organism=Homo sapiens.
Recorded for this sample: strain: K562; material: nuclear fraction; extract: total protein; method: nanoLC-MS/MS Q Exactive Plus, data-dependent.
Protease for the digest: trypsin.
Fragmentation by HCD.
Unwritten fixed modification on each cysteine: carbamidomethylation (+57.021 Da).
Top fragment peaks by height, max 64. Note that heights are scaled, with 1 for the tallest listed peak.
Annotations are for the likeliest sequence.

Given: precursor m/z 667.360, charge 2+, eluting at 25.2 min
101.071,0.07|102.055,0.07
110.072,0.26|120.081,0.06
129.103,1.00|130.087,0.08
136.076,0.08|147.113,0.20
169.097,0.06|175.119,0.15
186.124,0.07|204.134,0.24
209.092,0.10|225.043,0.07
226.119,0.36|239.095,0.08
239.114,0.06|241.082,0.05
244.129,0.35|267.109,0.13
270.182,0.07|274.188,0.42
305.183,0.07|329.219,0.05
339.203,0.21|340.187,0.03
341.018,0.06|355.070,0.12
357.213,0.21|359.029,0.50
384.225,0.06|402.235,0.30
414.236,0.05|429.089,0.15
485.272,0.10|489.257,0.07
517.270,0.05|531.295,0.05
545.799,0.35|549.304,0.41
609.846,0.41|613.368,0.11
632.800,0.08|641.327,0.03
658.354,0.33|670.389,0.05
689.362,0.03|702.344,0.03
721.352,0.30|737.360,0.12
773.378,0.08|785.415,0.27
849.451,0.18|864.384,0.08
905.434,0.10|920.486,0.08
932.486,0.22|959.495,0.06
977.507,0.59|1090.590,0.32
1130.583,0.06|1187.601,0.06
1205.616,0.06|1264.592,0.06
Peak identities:
mz,ion
147.113,y1 +K
204.134,y2 +G
305.183,y3 +T
402.235,y4 +P
549.304,y5 +F
721.352,y7 +GD
849.451,y8 +K
920.486,y9 +A
977.507,y10 +G
489.257,y10^2+
1090.590,y11 +L
545.799,y11^2+
609.846,y12^2+ +K
244.129,b2 +DK
357.213,b3 +L
414.236,b4 +G
485.272,b5 +A
613.368,b6 +K
670.389,b7 +G
785.415,b8 +D
932.486,b9 +F
1130.583,b11 +PT
1187.601,b12 +G
129.103,y1-H2O
130.087,y1-NH3
186.124,y2-H2O
384.225,y4-H2O
531.295,y5-H2O
959.495,y10-H2O
226.119,b2-H2O
339.203,b3-H2O
340.187,b3-NH3
329.219,a3
658.354,p-H2O^2+
120.081,imm(F)
Hits:
#1 DKLGAKGDFPTGK: near certain, 99%
Chemical formula: C59H96N16O19
Theoretical neutral mass: 1332.7038 Da
Matched intensity: 70%
Cleavages seen: 12 of 12
Source protein: Thyroid hormone receptor-associated protein 3 (THRAP3, Q9Y2W1)
Species: Homo sapiens
Order not shown by the fragments: none